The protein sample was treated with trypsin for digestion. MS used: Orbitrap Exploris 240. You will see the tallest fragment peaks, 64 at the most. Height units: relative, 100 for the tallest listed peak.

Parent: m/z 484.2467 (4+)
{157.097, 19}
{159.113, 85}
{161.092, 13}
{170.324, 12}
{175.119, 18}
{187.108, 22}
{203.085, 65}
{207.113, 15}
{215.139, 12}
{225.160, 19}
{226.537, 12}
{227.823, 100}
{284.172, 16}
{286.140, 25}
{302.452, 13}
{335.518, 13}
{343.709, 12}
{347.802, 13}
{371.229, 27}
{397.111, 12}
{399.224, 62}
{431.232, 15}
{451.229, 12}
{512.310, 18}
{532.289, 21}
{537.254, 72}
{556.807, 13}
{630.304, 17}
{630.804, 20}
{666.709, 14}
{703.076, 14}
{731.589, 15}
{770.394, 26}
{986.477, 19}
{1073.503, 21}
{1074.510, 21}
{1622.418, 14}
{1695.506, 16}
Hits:
1) LGVEIYSVSTDTHFTHK | 0.99
Chemical formula: C87H132N22O28 | Theoretical neutral mass: 1932.9581 Da | Precursor mass error: -0.2 ppm | Backbone bonds with an ion: 8 of 16 | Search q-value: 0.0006 | Neutral mass: 1932.958 Da | Residues the ladder does not order: L1-E4, S7-V8, T10-D11, T12-H13, F14-T15, H16-K17
Annotated peaks:
- 284.172: y2
- 532.289: y4
- 770.394: y6
- 986.477: y8
- 1073.503: y9
- 537.254: y9^2
- 630.304: y11^2
- 399.224: b4
- 512.310: b5
- 371.229: a4
- 286.140: int. GVE
- 630.804: y11^2 iso1
- 1074.510: y9 iso1